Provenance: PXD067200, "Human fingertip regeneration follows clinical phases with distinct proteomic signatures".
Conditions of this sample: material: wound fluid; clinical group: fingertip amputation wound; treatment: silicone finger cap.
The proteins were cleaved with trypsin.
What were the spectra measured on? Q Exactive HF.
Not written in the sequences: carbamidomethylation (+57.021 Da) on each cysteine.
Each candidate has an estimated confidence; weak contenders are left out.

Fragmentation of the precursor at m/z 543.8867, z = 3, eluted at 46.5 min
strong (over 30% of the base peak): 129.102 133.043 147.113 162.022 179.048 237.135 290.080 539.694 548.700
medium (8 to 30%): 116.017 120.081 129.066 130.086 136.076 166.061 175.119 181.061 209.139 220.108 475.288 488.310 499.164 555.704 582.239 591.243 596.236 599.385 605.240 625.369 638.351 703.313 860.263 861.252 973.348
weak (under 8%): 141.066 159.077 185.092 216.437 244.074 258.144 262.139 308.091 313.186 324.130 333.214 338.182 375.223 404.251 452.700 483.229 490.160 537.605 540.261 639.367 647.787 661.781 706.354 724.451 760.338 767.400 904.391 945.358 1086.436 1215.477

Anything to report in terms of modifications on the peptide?
No modification to report.

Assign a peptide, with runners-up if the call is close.
VHTECCHGDLLEC [99%]

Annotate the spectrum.
* 133.043 = immonium C(cam)
* 179.048 = y1
* 209.139 = a2
* 237.135 = b2
* 290.080 = y2-H2O
* 308.091 = y2
* 338.182 = b3
* 539.694 = b9-H2O++
* 548.700 = b9++
* 596.236 = b10-H2O++
* 605.240 = b10++
* 661.781 = b11++

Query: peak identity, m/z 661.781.
That's b11++ at m/z 661.781, in other words the first 11 residues (VHTECCHGDLL), charge 2+.